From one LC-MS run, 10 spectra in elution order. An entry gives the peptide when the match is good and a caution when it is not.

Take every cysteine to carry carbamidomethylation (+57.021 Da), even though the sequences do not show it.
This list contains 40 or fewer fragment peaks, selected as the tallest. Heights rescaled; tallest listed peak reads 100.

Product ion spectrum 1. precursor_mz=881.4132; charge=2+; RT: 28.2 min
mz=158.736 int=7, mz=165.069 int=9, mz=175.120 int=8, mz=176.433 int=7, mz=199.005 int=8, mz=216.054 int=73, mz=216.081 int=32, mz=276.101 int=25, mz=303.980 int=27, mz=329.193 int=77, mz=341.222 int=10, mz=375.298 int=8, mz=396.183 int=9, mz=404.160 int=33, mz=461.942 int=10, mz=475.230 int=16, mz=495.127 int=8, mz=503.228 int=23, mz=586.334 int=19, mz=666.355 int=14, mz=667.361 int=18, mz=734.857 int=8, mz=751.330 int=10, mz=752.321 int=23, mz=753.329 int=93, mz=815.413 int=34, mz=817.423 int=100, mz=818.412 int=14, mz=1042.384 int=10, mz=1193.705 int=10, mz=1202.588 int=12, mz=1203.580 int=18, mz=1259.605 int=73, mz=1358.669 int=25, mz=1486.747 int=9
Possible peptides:
* M[+15.9949]QQVGGNSQTEGSLPGR | very likely
Mass error: +0.4 ppm | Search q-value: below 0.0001 | From protein: C-Jun-amino-terminal kinase-interacting protein 3 (MAPK8IP3, M5FKI5) | Position in protein: 184-200 | Measured neutral mass: 1760.812 Da | Order not fixed by the main ion series: M1-Q2, G6-E11, G12-L14, P15-G16
Interpreted peaks:
mz,ion
175.120,y1
276.101,b2
329.193,y3
404.160,b3
503.228,b4
586.334,y6
734.857,y15-H2O++
1202.588,y12
1259.605,y13
1358.669,y14
1486.747,y15

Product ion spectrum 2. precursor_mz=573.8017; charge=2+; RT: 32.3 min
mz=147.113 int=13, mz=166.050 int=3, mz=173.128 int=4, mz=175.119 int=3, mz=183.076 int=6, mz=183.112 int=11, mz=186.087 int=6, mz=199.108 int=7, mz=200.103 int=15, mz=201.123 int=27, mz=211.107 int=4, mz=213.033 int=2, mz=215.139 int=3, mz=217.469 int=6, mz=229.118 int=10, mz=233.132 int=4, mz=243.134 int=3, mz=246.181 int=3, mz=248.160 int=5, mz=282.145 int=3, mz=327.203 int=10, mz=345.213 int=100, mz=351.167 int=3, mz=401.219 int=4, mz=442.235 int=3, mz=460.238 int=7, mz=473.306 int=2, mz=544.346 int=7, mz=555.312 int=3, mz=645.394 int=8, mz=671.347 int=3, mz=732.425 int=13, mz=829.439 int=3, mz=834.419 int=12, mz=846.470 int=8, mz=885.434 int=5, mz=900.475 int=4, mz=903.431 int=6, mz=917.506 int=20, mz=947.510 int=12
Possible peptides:
* AQISTEQLEK | very likely
Mass error: -3.5 ppm | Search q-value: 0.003 | From protein: carbonic anhydrase (CA14, E1BHD3) | Position in protein: 234-243 | Measured neutral mass: 1145.589 Da | Order not fixed by the main ion series: A1-Q2, S4-E9
Interpreted peaks:
mz,ion
147.113,y1
183.076,b2-NH3
200.103,b2
834.419,y7
947.510,y8
Likely co-fragmented peptide: EVANSTANLVK/2 at m/z 573.31, with b2 229.118, y2 246.181, y4 473.306, y5 544.346, y6 645.394, y7 732.425, y8 846.470, y9 917.506

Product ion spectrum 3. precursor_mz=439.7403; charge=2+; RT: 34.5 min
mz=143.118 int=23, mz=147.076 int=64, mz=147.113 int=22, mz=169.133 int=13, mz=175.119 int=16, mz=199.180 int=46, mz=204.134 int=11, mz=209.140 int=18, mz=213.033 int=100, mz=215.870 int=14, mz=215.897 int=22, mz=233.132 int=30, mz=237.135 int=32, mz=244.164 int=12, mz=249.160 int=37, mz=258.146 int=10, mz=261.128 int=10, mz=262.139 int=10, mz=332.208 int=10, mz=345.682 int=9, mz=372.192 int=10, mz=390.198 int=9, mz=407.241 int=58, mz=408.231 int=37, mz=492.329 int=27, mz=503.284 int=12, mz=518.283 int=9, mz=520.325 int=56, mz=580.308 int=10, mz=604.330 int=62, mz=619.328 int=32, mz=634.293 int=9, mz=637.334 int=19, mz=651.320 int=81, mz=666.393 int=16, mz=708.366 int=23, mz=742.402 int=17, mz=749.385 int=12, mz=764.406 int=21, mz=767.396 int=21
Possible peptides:
* AVQEYLR | very likely
Mass error: +0.3 ppm | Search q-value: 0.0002 | From protein: Exocyst complex component 3 (EXOC3, Q0V8C2) | Position in protein: 602-608 | Measured neutral mass: 877.466 Da | Order not fixed by the main ion series: A1-V2, E4-L6
Interpreted peaks:
mz,ion
143.118,a2
175.119,y1
345.682,y5-H2O++
580.308,y4
708.366,y5

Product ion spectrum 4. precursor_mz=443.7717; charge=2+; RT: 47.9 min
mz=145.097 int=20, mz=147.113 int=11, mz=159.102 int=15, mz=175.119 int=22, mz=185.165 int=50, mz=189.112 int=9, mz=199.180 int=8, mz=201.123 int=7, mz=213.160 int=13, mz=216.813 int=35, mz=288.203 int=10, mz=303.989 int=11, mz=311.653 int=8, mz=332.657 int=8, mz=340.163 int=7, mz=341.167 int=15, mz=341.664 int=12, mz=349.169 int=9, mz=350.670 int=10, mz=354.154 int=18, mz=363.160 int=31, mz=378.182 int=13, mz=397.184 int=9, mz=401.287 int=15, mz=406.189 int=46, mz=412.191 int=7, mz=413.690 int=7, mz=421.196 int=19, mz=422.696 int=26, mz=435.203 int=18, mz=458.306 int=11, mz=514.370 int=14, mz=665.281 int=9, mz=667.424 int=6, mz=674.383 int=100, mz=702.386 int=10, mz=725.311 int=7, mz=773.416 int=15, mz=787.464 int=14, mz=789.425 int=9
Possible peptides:
* VLSELAVR | very likely
Mass error: +0.5 ppm | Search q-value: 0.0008 | From protein: Chromosome X CXorf38 homolog (CXHXorf38, G3X6Y2) | Position in protein: 2-9 | Measured neutral mass: 885.529 Da | Order not fixed by the main ion series: S3-E4, L5-V7
Interpreted peaks:
mz,ion
175.119,y1
185.165,a2
213.160,b2
458.306,y4
674.383,y6
787.464,y7

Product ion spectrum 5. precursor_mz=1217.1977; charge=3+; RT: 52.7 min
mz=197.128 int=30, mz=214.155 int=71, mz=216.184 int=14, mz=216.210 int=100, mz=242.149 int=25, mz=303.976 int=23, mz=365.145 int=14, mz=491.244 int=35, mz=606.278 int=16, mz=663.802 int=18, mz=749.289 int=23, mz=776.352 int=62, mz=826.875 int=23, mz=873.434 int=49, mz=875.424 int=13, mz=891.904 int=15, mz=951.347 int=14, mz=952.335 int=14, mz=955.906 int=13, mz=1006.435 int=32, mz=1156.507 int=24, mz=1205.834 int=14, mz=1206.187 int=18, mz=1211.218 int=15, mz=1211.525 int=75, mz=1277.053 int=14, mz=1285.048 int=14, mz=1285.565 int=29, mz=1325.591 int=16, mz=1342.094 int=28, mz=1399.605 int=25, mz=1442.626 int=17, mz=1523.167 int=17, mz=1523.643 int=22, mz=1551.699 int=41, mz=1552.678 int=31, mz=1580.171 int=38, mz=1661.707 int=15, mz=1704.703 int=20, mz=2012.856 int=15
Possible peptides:
* QISYNCSDLEQSNVTEETPEGEEHPVADTENK | very likely
Mass error: +1.8 ppm | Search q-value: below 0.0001 | From protein: SERPINE1 mRNA binding protein 1 (SERBP1, A0AAF6DM04) | Position in protein: 241-272 | Measured neutral mass: 3648.571 Da | Order not fixed by the main ion series: Q1-I2, S3-N5, S7-L9, E10-Q11, S12-V14, P19-E20, G21-H24, P25-D28, T29-K32
Interpreted peaks:
mz,ion
197.128,internal-PV
214.155,a2
242.149,b2
365.145,internal-SYN
491.244,y4
606.278,b5
749.289,b6-NH3
776.352,y14++
826.875,y15++
873.434,y8
951.347,b8-NH3
955.906,y17++
1006.435,y18++
1156.507,y21++
1211.525,precursor-NH3+++
1285.048,y23++
1325.591,y12
1442.626,y26++
1551.699,y14
1580.171,b28++
1704.703,y30++

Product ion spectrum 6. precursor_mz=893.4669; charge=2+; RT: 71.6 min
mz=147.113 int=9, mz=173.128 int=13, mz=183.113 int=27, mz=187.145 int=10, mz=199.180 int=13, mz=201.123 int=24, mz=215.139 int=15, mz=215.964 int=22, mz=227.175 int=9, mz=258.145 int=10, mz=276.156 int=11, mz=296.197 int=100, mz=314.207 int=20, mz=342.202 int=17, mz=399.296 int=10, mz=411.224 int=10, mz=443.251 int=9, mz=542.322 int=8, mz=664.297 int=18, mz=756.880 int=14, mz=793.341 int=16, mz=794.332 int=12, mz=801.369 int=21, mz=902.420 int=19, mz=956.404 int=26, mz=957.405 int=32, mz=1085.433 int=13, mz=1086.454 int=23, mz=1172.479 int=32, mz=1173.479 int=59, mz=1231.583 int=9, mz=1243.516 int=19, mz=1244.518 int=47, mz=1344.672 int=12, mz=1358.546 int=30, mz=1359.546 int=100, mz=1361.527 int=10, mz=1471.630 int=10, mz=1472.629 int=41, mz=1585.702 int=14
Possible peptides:
* ASIGIANESGETPLDIAK | toss-up
Measured neutral mass: 1784.919 Da
Interpreted peaks:
mz,ion
147.113,y1
201.123,y2-NH3
314.207,y3-NH3
542.322,y5-NH3
1344.672,y13
Likely co-fragmented peptide: VTLLDASEYECEVEK/2 at m/z 892.92, with y2 276.156, y5 664.297, y6 793.341, y7 956.404, y9 1172.479, y10 1243.516, y11 1358.546, y12 1471.630

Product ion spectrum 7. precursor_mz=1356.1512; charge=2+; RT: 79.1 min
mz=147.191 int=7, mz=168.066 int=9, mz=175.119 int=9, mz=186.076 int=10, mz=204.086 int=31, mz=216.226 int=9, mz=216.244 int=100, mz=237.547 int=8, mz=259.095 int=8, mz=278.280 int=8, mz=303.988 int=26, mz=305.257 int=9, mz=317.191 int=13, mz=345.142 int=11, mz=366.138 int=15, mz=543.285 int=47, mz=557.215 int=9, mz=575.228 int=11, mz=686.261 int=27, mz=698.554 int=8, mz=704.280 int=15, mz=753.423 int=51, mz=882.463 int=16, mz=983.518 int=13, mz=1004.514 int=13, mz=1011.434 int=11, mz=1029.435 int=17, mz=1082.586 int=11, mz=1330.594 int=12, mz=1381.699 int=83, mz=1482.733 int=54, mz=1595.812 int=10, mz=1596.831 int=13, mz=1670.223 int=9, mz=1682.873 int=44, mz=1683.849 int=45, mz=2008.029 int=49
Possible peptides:
* EESQETPDISITPSDVTEPLPEAAR | near certain
Mass error: +2.1 ppm | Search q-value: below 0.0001 | From protein: Microtubule-associated protein (MAP2, F1MEW3) | Position in protein: 1377-1401 | Measured neutral mass: 2710.288 Da | Order not fixed by the main ion series: S3-T6, P7-I9, P13-D15, P19-L20, P21-E22
Interpreted peaks:
mz,ion
175.119,y1
259.095,b2
317.191,y3
345.142,internal-ESQ
543.285,y5
686.261,b6-H2O
704.280,b6
753.423,y7
882.463,y8
983.518,y9
1004.514,y19++
1011.434,b9-H2O
1029.435,b9
1082.586,y10
1330.594,b12
1381.699,y13
1482.733,y14
1595.812,y15
1682.873,y16
2008.029,y19

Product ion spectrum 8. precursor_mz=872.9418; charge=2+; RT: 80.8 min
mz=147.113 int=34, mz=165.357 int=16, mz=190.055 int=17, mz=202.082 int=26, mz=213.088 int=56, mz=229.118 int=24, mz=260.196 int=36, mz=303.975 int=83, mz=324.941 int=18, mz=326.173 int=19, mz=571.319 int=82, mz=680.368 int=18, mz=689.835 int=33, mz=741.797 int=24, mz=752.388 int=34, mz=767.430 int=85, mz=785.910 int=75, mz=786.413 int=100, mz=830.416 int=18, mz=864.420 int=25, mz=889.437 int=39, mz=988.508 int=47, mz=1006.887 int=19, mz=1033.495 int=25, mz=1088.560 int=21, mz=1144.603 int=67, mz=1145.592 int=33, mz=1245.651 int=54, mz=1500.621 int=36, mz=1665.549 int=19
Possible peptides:
* SSPDLTGVVHAYEELK | near certain
Mass error: +0.6 ppm | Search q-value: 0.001 | From protein: Target of myb1 like 2 membrane trafficking protein (TOM1L2, A0A3Q1N3D0) | Position in protein: 130-145 | Measured neutral mass: 1743.869 Da | Order not fixed by the main ion series: P3-L5, G7-V8, A11-E14
Interpreted peaks:
mz,ion
147.113,y1
260.196,y2
326.173,internal-PDL
752.388,y6
785.910,y14++
786.413,y14++ isotope
864.420,precursor-NH3++
889.437,y7
988.508,y8
1144.603,y10
1245.651,y11

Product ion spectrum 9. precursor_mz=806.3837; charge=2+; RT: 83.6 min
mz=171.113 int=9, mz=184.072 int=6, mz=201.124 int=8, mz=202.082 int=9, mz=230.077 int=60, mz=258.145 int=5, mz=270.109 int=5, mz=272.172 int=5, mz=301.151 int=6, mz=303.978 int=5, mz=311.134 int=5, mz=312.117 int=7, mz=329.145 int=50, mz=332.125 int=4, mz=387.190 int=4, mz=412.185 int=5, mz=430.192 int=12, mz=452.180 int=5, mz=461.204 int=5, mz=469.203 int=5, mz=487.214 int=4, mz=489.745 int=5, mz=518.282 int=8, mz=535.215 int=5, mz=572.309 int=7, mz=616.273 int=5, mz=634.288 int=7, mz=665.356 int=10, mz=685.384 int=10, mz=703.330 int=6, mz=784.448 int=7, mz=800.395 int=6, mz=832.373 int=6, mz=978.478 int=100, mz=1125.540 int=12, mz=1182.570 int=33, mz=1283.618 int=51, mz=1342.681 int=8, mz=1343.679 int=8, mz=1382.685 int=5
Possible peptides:
* NDVTGFPSEFLEEK | near certain
Mass error: +4.0 ppm | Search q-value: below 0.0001 | From protein: Microtubule-associated protein 4 (MAP4, P36225) | Position in protein: 94-107 | Measured neutral mass: 1610.753 Da | Order not fixed by the main ion series: N1-D2, P7-E9, L11-K14
Interpreted peaks:
mz,ion
201.124,internal-VT
202.082,a2
230.077,b2
258.145,y2-H2O
301.151,a3
311.134,b3-H2O
312.117,b3-NH3
329.145,b3
387.190,y3-H2O
412.185,b4-H2O
430.192,b4
461.204,internal-FPSE
469.203,b5-H2O
487.214,b5
489.745,y8++
518.282,y4
616.273,b6-H2O
634.288,b6
665.356,y5
703.330,internal-PSEFLE
978.478,y8
1125.540,y9
1182.570,y10
1283.618,y11
1382.685,y12

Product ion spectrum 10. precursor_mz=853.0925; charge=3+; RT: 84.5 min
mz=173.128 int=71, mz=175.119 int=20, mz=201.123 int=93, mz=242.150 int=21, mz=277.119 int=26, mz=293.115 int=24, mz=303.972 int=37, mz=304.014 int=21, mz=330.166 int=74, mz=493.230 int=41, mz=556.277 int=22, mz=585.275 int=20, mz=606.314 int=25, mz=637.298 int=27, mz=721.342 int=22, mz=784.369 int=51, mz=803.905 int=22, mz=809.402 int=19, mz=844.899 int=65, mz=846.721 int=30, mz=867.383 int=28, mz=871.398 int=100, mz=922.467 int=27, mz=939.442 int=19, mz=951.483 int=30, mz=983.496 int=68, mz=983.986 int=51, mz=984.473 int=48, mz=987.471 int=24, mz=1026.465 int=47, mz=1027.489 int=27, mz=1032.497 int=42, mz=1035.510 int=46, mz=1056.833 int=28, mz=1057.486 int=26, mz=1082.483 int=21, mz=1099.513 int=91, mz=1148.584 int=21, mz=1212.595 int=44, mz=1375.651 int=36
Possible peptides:
* EFLTTPPSITTETISTTM[+15.9949]ENSLK | toss-up
Measured neutral mass: 2556.256 Da
Interpreted peaks:
mz,ion
277.119,b2
939.442,y8
951.483,y18-CH4SO++
983.496,y18++
1026.465,y9

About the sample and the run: Sample organism: Bos taurus. The study asks how a high versus moderate plane of nutrition from 2 to 12 weeks of age affects the proteome of the hypothalamic arcuate nucleus in dairy bull calves, in the context of earlier reproductive development. Arcuate nucleus tissue was collected at 12 weeks of age from calves in both diet groups and analysed by label-free proteomics, alongside miRNA and mRNA sequencing. Tissue homogenised with beads, protein extracted and digested with the PreOmics iST kit; peptides in 3% acetonitrile/0.1% formic acid analysed by label-free nanoLC-MS/MS on an M-Class UPLC coupled to a Q Exactive HF-X; MaxQuant/Andromeda search. The sample: material: hypothalamic arcuate nucleus. The digest was prepared with trypsin. Fragmentation method: HCD.